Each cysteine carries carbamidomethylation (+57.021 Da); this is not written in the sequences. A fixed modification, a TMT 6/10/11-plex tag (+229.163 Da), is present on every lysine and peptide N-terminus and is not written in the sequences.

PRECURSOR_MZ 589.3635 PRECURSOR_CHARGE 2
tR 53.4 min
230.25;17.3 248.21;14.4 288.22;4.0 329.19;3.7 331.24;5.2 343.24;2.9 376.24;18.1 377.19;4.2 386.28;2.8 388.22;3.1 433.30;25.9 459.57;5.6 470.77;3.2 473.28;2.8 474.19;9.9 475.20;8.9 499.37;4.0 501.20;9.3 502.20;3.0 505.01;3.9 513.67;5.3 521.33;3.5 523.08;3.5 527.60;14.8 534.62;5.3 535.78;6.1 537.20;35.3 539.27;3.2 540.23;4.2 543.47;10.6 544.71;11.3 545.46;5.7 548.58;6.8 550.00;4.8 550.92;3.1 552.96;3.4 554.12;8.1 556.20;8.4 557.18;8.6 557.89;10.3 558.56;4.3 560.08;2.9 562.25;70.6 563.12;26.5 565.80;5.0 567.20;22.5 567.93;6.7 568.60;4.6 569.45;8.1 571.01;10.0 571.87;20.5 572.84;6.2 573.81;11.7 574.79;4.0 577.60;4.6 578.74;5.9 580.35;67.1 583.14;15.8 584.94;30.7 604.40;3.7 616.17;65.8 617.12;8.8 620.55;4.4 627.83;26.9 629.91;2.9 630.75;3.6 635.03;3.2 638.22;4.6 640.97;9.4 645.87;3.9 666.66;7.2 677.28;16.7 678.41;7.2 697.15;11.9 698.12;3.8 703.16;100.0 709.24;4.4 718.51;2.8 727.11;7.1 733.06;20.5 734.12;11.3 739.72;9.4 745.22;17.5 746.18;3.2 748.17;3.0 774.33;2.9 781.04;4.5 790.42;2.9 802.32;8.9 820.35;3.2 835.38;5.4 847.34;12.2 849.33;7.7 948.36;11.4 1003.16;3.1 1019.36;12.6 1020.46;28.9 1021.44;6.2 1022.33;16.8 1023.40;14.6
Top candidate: TGLDSVK - 0.95
Modified residues: only the fixed ones | Molecular formula: C46[13C]8H94N10[15N]2O16 | Theoretical neutral mass: 1176.7120 Da | Error: +0.4 ppm | Share of listed intensity explained: 38% | Bonds covered: 6 of 6 | Order not fixed by the main ion series: none
Fragment matches: y1 376.24, y2 475.20, y3 562.25, y4 677.28, y5 790.42, y6 847.34, b2 388.22, b3 501.20, b4 616.17, b5 703.16, b6 802.32, a3 473.28, a6 774.33, parent-H2O++ 580.35, y1 isotope 377.19, b3 isotope 502.20, y3 isotope 563.12, b4 isotope 617.12, y4 isotope 678.41

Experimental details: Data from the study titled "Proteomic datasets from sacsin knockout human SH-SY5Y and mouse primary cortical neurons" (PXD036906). The sample material stems from Mus musculus. Cleavage enzyme: trypsin. The peptide ions were fragmented by CID. Fragment masses are of low resolution, good to about 0.5 m/z.